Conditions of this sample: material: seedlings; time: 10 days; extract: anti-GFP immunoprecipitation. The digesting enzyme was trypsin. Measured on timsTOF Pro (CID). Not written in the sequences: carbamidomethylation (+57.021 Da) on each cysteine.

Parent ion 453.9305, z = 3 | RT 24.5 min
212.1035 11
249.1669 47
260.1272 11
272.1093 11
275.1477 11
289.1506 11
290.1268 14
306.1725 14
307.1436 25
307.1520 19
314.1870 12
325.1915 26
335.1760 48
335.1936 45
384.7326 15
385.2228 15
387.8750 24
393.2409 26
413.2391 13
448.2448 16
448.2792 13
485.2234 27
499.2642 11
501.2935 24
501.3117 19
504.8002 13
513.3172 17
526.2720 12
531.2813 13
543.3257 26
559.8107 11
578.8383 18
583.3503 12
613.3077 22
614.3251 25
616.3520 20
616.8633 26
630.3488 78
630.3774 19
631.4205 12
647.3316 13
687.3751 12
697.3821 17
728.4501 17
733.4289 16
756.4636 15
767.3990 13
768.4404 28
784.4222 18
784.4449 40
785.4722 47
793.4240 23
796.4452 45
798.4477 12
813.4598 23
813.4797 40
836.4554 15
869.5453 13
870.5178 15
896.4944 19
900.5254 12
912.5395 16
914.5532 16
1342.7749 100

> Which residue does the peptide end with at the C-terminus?
The residue is lysine (K).

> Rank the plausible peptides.
KGLRGDSVVLMGK
Estimated confidence: fairly high

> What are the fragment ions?
y3 = 335.1760 | a8 = 785.4722 | b8-17 = 796.4452 | b8 = 813.4598 | y12^2+ = 616.3520 | b11^2+ = 578.8383 | b7-17 = 697.3821 | b10^2+ = 513.3172 | b9 = 912.5395 | y7 = 733.4289 | b10-17^2+ = 504.8002 | b6^2+ = 314.1870

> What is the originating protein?
Large ribosomal subunit protein uL10z (RPP0A, O04204), residues 46 to 58; it is shared, with other genes numbering 5.

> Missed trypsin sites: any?
Yes, 2; the enzyme did not cut after K1 and R4.